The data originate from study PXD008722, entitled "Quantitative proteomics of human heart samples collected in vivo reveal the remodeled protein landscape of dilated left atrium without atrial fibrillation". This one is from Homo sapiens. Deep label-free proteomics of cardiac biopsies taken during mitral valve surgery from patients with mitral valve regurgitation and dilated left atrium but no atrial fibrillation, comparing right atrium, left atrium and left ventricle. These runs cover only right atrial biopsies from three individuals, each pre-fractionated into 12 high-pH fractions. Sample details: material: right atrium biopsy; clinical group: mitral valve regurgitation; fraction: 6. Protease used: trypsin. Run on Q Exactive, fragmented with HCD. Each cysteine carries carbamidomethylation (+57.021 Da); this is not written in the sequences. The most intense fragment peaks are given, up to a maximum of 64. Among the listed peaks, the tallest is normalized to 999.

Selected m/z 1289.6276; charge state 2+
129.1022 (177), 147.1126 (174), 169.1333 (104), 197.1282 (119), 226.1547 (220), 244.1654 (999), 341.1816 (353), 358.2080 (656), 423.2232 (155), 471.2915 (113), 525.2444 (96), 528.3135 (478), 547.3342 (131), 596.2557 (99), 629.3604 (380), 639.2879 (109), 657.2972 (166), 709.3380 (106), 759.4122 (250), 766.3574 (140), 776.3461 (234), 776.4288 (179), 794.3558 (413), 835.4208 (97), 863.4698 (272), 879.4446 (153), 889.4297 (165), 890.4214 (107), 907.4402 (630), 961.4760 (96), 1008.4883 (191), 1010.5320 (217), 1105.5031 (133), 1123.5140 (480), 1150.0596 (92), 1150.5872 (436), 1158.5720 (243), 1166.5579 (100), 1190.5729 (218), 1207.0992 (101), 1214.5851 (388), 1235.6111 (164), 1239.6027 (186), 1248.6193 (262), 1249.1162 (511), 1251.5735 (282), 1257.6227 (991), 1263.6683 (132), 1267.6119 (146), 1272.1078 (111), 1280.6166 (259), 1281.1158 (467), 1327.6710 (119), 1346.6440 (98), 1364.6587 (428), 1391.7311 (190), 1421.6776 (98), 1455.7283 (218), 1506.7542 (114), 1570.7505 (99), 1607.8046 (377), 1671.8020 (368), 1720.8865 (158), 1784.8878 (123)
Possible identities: {"TPGTWNHITDQIGM[+15.9949]FSFTGLNPK": "99%"}
PTMs: oxidation on M14; Calculated mass: 2577.2322 Da; Share of listed intensity explained: 81%; Bonds covered: 17 of 22; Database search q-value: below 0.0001; Protein: Aspartate aminotransferase, cytoplasmic (GOT1, P17174); Protein's organism: Homo sapiens; Observed mass: 2577.241 Da; Residues whose order the peaks leave open: T1-P2, G3-N6, F15-S16
Marked peaks:
129.1022 177 y(1)-H2O
147.1126 174 y(1)
169.1333 104 n/a
197.1282 119 n/a
226.1547 220 y(2)-H2O
244.1654 999 y(2)
341.1816 353 y(3)-NH3
358.2080 656 y(3)
423.2232 155 n/a
471.2915 113 y(4)
525.2444 96 b(5)-H2O
528.3135 478 y(5)
547.3342 131 n/a
596.2557 99 n/a
629.3604 380 y(6)
639.2879 109 b(6)-H2O
657.2972 166 b(6)
709.3380 106 n/a
759.4122 250 n/a
766.3574 140 a(7)
776.3461 234 b(7)-H2O
776.4288 179 y(7)
794.3558 413 b(7)
835.4208 97 n/a
863.4698 272 n/a
879.4446 153 a(8)
889.4297 165 b(8)-H2O
890.4214 107 b(8)-NH3
907.4402 630 b(8)
961.4760 96 y(17)^2
1008.4883 191 b(9)
1010.5320 217 y(9)
1105.5031 133 b(10)-H2O
1123.5140 480 b(10)
1150.0596 92 n/a
1150.5872 436 y(11)-CH4SO
1158.5720 243 y(21)-CH4SO^2
1166.5579 100 n/a
1190.5729 218 y(21)^2
1207.0992 101 n/a
1214.5851 388 y(11)
1235.6111 164 n/a
1239.6027 186 n/a
1248.6193 262 n/a
1249.1162 511 n/a
1251.5735 282 b(11)
1257.6227 991 precursor-CH4SO^2
1263.6683 132 y(12)-CH4SO
1267.6119 146 n/a
1272.1078 111 n/a
1280.6166 259 precursor-H2O^2
1281.1158 467 precursor-NH3^2
1327.6710 119 y(12)
1346.6440 98 b(12)-H2O
1364.6587 428 b(12)
1391.7311 190 y(13)-CH4SO
1421.6776 98 b(13)
1455.7283 218 y(13)
1506.7542 114 y(14)-CH4SO
1570.7505 99 y(14)
1607.8046 377 y(15)-CH4SO
1671.8020 368 y(15)
1720.8865 158 y(16)-CH4SO
1784.8878 123 y(16)